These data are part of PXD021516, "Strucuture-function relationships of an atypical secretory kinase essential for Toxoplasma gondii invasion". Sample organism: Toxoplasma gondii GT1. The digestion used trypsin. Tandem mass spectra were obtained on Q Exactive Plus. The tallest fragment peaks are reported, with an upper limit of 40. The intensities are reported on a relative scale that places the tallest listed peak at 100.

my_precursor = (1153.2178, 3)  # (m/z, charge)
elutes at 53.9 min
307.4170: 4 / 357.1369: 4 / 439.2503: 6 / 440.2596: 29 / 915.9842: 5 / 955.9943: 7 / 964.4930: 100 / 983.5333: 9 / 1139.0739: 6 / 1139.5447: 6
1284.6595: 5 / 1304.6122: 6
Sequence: QSDTMYNDLISFDPPSNTFSTIAAEGSKPPAR, probability 60%
Neutral mass: 3456.632 Da
Assignments: y(4) at 440.2596, y(18) 2+ at 915.9842, y(19)-NH3 2+ at 955.9943, y(19) 2+ at 964.4930, y(10) at 983.5333, y(22) 2+ at 1139.0739